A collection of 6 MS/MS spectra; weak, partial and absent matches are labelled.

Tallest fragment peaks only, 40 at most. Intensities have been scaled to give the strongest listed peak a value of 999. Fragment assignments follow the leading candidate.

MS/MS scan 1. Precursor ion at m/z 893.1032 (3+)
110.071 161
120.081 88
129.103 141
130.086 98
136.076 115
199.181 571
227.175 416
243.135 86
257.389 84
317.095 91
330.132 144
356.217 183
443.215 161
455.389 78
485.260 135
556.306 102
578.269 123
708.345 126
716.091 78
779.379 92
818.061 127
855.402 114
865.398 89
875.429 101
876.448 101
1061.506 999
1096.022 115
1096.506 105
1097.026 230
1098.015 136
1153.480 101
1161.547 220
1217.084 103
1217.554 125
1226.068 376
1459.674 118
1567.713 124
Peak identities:
imm(H) 110.071
imm(F) 120.081
y1-H2O 129.103
y1-NH3 130.086
a2 199.181
b2 227.175
int IE 243.135
int EEA 330.132
b3 356.217
int IEEA 443.215
b4 485.260
b5 556.306
y7 865.398
y19^2+ 1061.506
y20^2+ 1097.026
y9 1153.480
y21^2+ 1161.547
y22-NH3^2+ 1217.554
y22^2+ 1226.068
y13 1567.713
Putative peptide: IIEEAPATIATPAVFEHMEQC(cam)AVK with a sodium ion in place of a proton (+21.982 Da) (unlocalised)
ID confidence: 40%
Observed mass: 2676.288 Da

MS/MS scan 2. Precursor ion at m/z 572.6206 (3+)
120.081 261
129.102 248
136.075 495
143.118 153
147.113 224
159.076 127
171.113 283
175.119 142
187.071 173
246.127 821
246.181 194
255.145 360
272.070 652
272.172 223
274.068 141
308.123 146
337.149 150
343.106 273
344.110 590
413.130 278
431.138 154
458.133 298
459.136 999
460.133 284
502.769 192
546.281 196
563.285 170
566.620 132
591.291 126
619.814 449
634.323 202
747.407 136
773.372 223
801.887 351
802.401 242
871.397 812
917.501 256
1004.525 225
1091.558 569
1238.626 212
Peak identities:
imm(F) 120.081
y1-H2O 129.102
imm(Y) 136.075
a2 143.118
y1 147.113
b2 171.113
y2 246.181
int SGY 308.123
y9^2+ 502.769
y10^2+ 546.281
prec-H2O^3+ 566.620
y11^2+ 619.814
y14^2+ 773.372
y15^2+ 801.887
y8 917.501
y9 1004.525
y10 1091.558
y11 1238.626
Putative peptide: LGSGYFSSN(deam)GKLEEVK
ID confidence: 90%
Elemental formula: C76H118N18O27
Precursor mass error: -0.8 ppm
Observed mass: 1714.840 Da

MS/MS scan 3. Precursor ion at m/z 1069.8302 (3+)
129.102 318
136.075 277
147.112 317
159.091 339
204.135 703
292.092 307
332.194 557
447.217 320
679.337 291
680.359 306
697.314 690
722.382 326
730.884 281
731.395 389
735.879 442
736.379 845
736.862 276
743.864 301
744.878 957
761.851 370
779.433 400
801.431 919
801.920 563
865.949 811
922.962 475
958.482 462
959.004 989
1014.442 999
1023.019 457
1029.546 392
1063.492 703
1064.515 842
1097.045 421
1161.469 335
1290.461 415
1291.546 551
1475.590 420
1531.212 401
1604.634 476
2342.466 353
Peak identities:
y1-H2O 129.102
imm(Y) 136.075
y1 147.112
y2 204.135
y3 332.194
y4 447.217
b12-H2O^2+ 679.337
y6 697.314
b13-H2O^2+ 735.879
b13-NH3^2+ 736.379
b13^2+ 744.878
b14^2+ 801.431
b15^2+ 865.949
b16^2+ 922.962
b17^2+ 958.482
y9 1014.442
b18^2+ 1023.019
b9 1029.546
prec-NH3^3+ 1063.492
y10 1161.469
y13 1475.590
y14 1604.634
Putative peptide: KRPNLFASDMQSLIENAEM(ox)STESYDQGK picked at isotope +2
ID confidence: 90%
Elemental formula: C134H213N37O50S2
Observed mass: 3206.469 Da (M+2 peak)

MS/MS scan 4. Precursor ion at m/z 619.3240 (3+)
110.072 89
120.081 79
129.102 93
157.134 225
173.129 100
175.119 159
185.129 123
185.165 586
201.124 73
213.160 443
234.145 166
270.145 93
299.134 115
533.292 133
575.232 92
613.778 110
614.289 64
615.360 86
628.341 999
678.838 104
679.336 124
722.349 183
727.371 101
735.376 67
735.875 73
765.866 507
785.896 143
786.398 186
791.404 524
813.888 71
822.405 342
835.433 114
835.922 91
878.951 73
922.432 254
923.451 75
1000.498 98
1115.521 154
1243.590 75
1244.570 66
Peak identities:
imm(H) 110.072
y1-H2O 129.102
int IS-CO 173.129
a2 185.165
int IS 201.124
b2 213.160
y2 234.145
y5 533.292
y10-NH3^2+ 613.778
y11^2+ 678.838
y11^2+ isotope 679.336
y12^2+ 722.349
y6 727.371
y13^2+ 765.866
y14-NH3^2+ 813.888
y14^2+ 822.405
y15^2+ 878.951
y8 1000.498
y9 1115.521
y10 1243.590
Putative peptide: VLISSLQDC(cam)LH(cam)GIESK
ID confidence: 70%
Observed mass: 1854.950 Da

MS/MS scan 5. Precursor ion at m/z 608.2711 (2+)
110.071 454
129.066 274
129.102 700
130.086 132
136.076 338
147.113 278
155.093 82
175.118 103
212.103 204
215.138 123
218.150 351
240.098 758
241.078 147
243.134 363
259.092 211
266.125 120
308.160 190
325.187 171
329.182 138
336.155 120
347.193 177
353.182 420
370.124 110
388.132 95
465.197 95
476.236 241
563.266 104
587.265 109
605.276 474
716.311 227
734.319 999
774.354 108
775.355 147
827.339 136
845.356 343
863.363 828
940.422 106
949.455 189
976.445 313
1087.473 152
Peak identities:
y1-H2O 129.102
y1-NH3 130.086
y1 147.113
a2 212.103
int LE-CO 215.138
y2 218.150
b2 240.098
int LE 243.134
int EE 259.092
a3 325.187
y3-H2O 329.182
b3-NH3 336.155
y3 347.193
b3 353.182
int EEE-H2O 370.124
int EEE 388.132
b4-NH3 465.197
y4 476.236
y5-H2O 587.265
y5 605.276
y6-H2O 716.311
y6 734.319
y7-H2O 845.356
y7 863.363
y8 976.445
y9-NH3 1087.473
Putative peptide: (pyro)-EQLEEEEEAK
ID confidence: 75%
Observed mass: 1214.528 Da

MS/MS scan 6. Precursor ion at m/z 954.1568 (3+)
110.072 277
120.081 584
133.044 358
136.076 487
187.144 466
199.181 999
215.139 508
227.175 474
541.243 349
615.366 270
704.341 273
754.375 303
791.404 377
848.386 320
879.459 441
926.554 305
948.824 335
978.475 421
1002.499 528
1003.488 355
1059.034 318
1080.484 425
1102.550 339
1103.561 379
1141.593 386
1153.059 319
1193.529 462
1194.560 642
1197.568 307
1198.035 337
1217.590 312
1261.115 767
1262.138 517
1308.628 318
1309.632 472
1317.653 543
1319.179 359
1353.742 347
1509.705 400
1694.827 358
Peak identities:
imm(H) 110.072
imm(F) 120.081
imm(Y) 136.076
a2 199.181
b2 227.175
y5 615.366
y12^2+ 754.375
y8 1002.499
y17^2+ 1059.034
y18^2+ 1102.550
b10 1141.593
y19^2+ 1153.059
y20^2+ 1217.590
y21^2+ 1261.115
y22-H2O^2+ 1308.628
y22^2+ 1317.653
b12 1353.742
Putative peptide: LILSETSIFDVLPNFFYHSNQVVR + a sodium ion in place of a proton (+21.982 Da) (site open)
ID confidence: 40%
Observed mass: 2859.449 Da

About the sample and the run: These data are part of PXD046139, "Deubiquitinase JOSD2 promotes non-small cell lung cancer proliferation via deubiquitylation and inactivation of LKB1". Sample: Homo sapiens. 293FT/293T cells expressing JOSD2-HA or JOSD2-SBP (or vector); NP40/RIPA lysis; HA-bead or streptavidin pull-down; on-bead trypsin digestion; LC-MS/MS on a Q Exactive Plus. Experimental condition: material: cell lysate affinity pull-down. The proteins were cleaved with trypsin. For these measurements the instrument was Q Exactive Plus and fragmentation was done by HCD.